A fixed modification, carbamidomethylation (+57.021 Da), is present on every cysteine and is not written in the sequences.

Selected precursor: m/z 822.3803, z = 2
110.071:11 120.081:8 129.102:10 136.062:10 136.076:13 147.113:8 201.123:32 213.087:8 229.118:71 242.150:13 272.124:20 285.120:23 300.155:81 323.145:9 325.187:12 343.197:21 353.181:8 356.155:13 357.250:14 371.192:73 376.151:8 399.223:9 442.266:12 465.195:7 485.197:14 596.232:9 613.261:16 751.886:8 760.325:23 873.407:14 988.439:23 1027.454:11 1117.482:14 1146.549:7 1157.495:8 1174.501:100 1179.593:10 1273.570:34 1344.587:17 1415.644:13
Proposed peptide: VEAAVGEDLFQEAHE - near certain, 99%
Molecular formula: C71H106N18O27
Calculated mass: 1642.7475 Da
Matched intensity: 78%
Backbone bonds with an ion: 12 of 14
Order taken from the database: V1-E2, H14-E15
Peak identities:
285.12,y(2)
356.16,y(3)
485.20,y(4)
613.26,y(5)
760.33,y(6)
873.41,y(7)
988.44,y(8)
1117.48,y(9)
1174.50,y(10)
1273.57,y(11)
1415.64,y(13)
229.12,b(2)
300.16,b(3)
371.19,b(4)
596.23,y(5)-NH3
353.18,b(4)-H2O
201.12,a(2)
343.20,a(4)
242.15,int. AAV
272.12,int. EAA
110.07,imm(H)
120.08,imm(F)

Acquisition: The biological material was derived from Homo sapiens. The experiment used HCD for fragmentation.